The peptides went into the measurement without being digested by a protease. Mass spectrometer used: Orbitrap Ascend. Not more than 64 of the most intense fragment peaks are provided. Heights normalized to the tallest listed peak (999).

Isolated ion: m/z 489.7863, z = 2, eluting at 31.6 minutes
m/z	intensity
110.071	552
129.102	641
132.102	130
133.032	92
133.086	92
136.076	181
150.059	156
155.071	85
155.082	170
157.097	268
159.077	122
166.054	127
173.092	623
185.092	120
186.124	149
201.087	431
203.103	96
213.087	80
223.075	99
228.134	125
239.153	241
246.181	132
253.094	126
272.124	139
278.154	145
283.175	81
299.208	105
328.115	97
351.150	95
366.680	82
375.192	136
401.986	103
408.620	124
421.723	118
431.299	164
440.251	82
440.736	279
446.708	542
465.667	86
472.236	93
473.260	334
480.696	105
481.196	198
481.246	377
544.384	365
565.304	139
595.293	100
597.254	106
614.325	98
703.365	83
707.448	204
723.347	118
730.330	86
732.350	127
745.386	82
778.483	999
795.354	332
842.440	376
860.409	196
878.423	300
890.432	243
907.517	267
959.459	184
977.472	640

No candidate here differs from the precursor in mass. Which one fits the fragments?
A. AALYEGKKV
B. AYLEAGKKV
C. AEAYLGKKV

Chosen: C (AEAYLGKKV).

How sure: 99%
Assignments: immonium Y 136.076, a2 173.092, b2 201.087, y2 246.181, b3 272.124, int. LGK 299.208, y4 431.299, y5 544.384, y6 707.448, y7 778.483, y8 907.517